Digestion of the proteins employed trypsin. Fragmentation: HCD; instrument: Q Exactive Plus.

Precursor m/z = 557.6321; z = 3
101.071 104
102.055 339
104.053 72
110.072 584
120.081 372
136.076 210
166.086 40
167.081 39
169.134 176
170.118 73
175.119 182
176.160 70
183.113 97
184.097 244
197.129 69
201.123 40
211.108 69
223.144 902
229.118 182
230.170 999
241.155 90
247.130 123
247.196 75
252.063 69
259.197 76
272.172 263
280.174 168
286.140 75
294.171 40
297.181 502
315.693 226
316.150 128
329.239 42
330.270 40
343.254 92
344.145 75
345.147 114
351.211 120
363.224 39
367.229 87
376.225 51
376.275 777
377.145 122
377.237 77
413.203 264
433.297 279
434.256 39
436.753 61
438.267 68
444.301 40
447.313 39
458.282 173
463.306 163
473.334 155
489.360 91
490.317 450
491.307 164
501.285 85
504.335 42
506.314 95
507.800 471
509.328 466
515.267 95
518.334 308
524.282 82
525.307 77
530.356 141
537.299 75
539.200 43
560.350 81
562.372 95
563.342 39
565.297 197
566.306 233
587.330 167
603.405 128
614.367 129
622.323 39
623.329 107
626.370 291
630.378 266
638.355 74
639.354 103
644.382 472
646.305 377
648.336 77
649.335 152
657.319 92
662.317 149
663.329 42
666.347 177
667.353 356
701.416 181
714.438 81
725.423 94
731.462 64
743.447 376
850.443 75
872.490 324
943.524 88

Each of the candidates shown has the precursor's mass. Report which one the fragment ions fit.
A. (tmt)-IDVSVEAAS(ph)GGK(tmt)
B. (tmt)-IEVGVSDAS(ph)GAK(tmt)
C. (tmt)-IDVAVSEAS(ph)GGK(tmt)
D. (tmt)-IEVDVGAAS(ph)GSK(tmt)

Option: A; peptide: (tmt)-IDVSVEAAS(ph)GGK(tmt).

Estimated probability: 0.99
Labelled peaks: 102.055 = imm(E), 230.170 = intact tag, 280.174 = y4-H3PO4++, 315.693 = y5-H3PO4++, 316.150 = internal-SVE, 343.254 = b1, 351.211 = y6-H3PO4++, 376.275 = y1, 433.297 = y2, 458.282 = b2, 490.317 = y3, 626.370 = b4-H2O, 630.378 = y5-H3PO4, 644.382 = b4, 657.319 = y4, 701.416 = y6-H3PO4, 743.447 = b5, 872.490 = b6, 943.524 = b7